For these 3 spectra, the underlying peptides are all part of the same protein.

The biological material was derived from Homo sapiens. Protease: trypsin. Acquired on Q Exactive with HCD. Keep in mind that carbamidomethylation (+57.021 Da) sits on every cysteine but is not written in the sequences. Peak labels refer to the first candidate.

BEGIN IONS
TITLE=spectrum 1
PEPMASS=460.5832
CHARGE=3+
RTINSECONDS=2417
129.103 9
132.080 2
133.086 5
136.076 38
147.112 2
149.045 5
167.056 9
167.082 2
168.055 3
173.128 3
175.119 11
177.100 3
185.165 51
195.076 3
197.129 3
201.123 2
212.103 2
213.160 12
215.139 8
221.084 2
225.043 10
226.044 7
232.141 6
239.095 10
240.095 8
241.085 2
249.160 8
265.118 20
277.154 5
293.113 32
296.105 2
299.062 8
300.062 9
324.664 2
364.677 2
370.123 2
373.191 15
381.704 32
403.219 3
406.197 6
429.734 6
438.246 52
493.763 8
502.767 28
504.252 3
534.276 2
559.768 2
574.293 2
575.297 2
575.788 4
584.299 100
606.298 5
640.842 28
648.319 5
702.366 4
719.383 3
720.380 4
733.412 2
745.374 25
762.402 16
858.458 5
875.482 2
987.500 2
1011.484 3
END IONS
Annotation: 584.299 y9(2+); 438.246 y7(2+); 185.165 a2; 136.076 imm(Y); 293.113 internal-YE; 381.704 y6(2+); 502.767 y8(2+); 640.842 y10(2+); 745.374 y6-NH3; 265.118 internal-YE-CO; 762.402 y6; 373.191 y6-NH3(2+); 213.160 b2; 175.119 y1; 249.160 internal-LY-CO; 493.763 y8-H2O(2+); 406.197 internal-LYE; 232.141 y2; 429.734 y7-NH3(2+); 648.319 y5-NH3; 858.458 y7-NH3; 277.154 internal-LY; 575.788 y9-NH3(2+); 875.482 y7; 987.500 y8-NH3; 212.103 internal-PN; 534.276 y4-NH3; 324.664 y5-NH3(2+); 575.297 y9-H2O(2+)
Likeliest peptide: VLYELPNYRGR
Estimated confidence: 0.99

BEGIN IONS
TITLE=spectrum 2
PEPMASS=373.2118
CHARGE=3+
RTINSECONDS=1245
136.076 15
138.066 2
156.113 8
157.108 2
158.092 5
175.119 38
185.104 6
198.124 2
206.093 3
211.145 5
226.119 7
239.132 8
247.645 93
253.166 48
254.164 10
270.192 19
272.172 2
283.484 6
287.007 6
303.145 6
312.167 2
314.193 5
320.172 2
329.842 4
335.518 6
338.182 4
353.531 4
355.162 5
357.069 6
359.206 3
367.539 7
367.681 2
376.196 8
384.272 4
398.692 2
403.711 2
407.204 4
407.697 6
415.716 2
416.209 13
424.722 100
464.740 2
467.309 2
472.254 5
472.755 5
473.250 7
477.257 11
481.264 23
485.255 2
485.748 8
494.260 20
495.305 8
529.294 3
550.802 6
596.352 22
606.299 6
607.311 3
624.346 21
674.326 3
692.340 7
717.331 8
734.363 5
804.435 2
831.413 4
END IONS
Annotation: 424.722 y6(2+); 247.645 y3(2+); 253.166 b2-NH3; 175.119 y1; 596.352 a5; 624.346 b5; 494.260 y7-NH3(2+); 270.192 b2; 136.076 imm(Y); 416.209 y6-NH3(2+); 477.257 y3-NH3; 239.132 y3-NH3(2+); 495.305 b4; 376.196 y5(2+); 367.539 precursor-NH3(3+); 226.119 internal-PQ; 283.484 y6(3+); 335.518 y7(3+); 606.299 y4-NH3; 314.193 y2-NH3; 355.162 internal-PQE; 158.092 y1-NH3; 734.363 y5-NH3; 831.413 y6-NH3; 674.326 internal-PQEYR; 467.309 a4; 198.124 internal-PQ-CO; 415.716 y6-H2O(2+); 312.167 y4(2+); 367.681 y5-NH3(2+); 320.172 internal-YR; 157.108 y1-H2O
Likeliest peptide: LRPQEYRR
Estimated confidence: 0.99

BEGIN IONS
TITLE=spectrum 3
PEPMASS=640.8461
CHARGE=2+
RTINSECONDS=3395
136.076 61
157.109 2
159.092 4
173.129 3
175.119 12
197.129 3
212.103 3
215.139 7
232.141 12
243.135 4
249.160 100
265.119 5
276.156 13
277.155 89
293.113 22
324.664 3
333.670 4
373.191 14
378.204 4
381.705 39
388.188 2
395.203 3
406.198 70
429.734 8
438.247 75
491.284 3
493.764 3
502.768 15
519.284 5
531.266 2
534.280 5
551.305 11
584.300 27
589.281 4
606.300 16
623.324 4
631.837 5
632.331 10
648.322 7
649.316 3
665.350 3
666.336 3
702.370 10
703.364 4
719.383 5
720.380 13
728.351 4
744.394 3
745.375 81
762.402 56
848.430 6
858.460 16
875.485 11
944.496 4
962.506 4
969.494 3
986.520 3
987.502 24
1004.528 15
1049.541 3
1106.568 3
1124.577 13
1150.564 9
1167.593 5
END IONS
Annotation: 249.160 a2; 277.155 b2; 745.375 y6-NH3; 438.247 y7(2+); 406.198 b3; 136.076 imm(Y); 762.402 y6; 381.705 y6(2+); 584.300 y9(2+); 987.502 y8-NH3; 293.113 internal-YE; 858.460 y7-NH3; 502.768 y8(2+); 1004.528 y8; 373.191 y6-NH3(2+); 175.119 y1; 232.141 y2; 551.305 y4; 875.485 y7; 632.331 precursor-NH3(2+); 1150.564 y9-NH3; 429.734 y7-NH3(2+); 648.322 y5-NH3; 215.139 internal-EL-CO; 631.837 precursor-H2O(2+); 534.280 y4-NH3; 519.284 b4; 1167.593 y9; 265.119 internal-YE-CO; 243.135 internal-EL; 378.204 a3; 665.350 y5; 493.764 y8-H2O(2+); 1049.541 b8; 324.664 y5-NH3(2+); 1106.568 b9; 212.103 internal-PN; 986.520 y8-H2O; 491.284 a4; 388.188 b3-H2O; 531.266 internal-PNYR; 157.109 y1-H2O
Likeliest peptide: LYELPNYRGR
Estimated confidence: 0.99

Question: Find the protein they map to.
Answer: Gamma-crystallin C (CRYGC, P07315).

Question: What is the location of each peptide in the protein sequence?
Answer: VLYELPNYRGR (132-142), LYELPNYRGR (133-142), LRPQEYRR (146-153).

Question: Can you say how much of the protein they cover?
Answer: A total of 19 of 174 residues (11%).